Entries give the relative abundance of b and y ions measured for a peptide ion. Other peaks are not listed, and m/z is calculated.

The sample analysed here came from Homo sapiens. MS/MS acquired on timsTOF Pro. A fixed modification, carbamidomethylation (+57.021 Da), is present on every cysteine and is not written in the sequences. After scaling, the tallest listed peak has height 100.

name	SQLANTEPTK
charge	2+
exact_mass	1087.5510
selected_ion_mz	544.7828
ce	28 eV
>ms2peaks
873.468 (65) (y8)
760.384 (8) (y7)
689.346 (32) (y6)
575.304 (75) (y5)
345.213 (100) (y3)
329.182 (42) (b3)
216.098 (63) (b2)

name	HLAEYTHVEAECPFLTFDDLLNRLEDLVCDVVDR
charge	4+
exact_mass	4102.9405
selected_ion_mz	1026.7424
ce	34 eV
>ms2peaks
1332.671 (7) (y22^2+)
1332.646 (31) (y11)
1280.591 (33) (b11)
1210.610 (50) (y20^2+)
1154.068 (96) (y19^2+)
1103.544 (47) (y18^2+)
1030.010 (6) (y17^2+)
1023.475 (100) (b17^2+)
975.493 (37) (y8)
914.983 (34) (y15^2+)
899.417 (99) (b15^2+)
862.409 (7) (y7)
842.875 (44) (b14^2+)
769.341 (53) (b13^2+)
763.340 (46) (y6)
720.814 (55) (b12^2+)
715.341 (35) (b6)
640.799 (69) (b11^2+)
576.278 (75) (b10^2+)
540.759 (86) (b9^2+)
488.283 (61) (y4)
476.238 (55) (b8^2+)
426.704 (54) (b7^2+)

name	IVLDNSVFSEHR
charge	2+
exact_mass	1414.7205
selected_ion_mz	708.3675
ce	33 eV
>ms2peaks
1302.644 (6) (y11)
1241.616 (11) (b11)
1203.575 (40) (y10)
1090.491 (100) (y9)
975.464 (49) (y8)
888.483 (19) (b8)
861.421 (70) (y7)
774.389 (69) (y6)
741.414 (35) (b7)
675.321 (26) (y5)
642.346 (14) (b6)
555.314 (24) (b5)
528.253 (75) (y4)
441.271 (29) (b4)
441.220 (14) (y3)
326.244 (18) (b3)
312.178 (20) (y2)
213.160 (33) (b2)

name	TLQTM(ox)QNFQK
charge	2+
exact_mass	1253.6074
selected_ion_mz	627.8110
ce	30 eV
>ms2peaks
1040.483 (82) (y8)
980.451 (29) (b8)
912.424 (47) (y7)
811.377 (100) (y6)
719.339 (85) (b6)
664.341 (41) (y5)
536.283 (93) (y4)
444.245 (38) (b4)
422.240 (86) (y3)
343.198 (82) (b3)
215.139 (90) (b2)